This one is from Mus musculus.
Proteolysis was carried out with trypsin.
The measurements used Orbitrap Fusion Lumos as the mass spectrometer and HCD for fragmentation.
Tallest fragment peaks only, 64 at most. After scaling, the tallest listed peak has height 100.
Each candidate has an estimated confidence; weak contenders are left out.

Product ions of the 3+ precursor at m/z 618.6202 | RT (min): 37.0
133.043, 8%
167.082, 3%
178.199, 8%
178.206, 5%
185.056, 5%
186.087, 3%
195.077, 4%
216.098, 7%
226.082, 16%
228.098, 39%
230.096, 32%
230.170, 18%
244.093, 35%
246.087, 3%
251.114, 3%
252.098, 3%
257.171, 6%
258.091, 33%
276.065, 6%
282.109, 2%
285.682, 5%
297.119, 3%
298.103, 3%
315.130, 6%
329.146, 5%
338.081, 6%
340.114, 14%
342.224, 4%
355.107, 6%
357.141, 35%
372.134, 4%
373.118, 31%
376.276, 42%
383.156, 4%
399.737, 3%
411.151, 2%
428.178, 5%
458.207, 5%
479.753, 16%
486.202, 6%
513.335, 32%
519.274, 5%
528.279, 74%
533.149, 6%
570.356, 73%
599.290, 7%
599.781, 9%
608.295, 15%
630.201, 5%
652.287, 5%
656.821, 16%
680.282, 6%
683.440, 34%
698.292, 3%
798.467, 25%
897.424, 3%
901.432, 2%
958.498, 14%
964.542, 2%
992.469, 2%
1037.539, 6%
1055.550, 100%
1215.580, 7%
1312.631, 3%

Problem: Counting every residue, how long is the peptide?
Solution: 14 residues.

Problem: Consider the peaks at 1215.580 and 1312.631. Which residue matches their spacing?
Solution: A difference of 97.051 is observed; it matches proline (P), residue mass 97.053.

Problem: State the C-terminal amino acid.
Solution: Lysine (K).

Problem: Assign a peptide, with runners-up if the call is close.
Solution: (+42.01)-ANEANPC(+57.02)PC(+57.02)DIGHK(+229.16)
Reliability: 0.99
Alternative assignments: none close

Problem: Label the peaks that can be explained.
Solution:
- 133.043: immonium C(cam)
- 186.087: int(AN)
- 216.098: int(NE-CO)
- 226.082: int(NE-H2O)
- 228.098: b2+
- 230.096: int(PC(+57.02)-CO)
- 230.170: intact tag
- 244.093: int(NE)
- 257.171: y2++
- 258.091: int(PC(+57.02))
- 276.065: int(C(+57.02)D)
- 285.682: y3++
- 297.119: int(NEA-H2O)
- 315.130: int(NEA)
- 329.146: a3+
- 340.114: b3-NH3+
- 342.224: y4++
- 357.141: b3+
- 372.134: int(NPC(+57.02))
- 373.118: int(PC(+57.02)D)
- 376.276: y1+
- 399.737: y5++
- 411.151: b4-NH3+
- 428.178: b4+
- 479.753: y6++
- 486.202: int(PC(+57.02)DI)
- 513.335: y2+
- 519.274: y7-H2O++
- 528.279: y7++
- 533.149: int(C(+57.02)PC(+57.02)D)
- 570.356: y3+
- 599.290: y8-H2O++
- 599.781: y8-NH3++
- 608.295: y8++
- 630.201: int(PC(+57.02)PC(+57.02)D)
- 656.821: y9++
- 680.282: int(PC(+57.02)DIGH)
- 683.440: y4+
- 798.467: y5+
- 958.498: y6+
- 1037.539: y7-H2O+
- 1055.550: y7+
- 1215.580: y8+
- 1312.631: y9+

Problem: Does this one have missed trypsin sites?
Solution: Zero missed sites.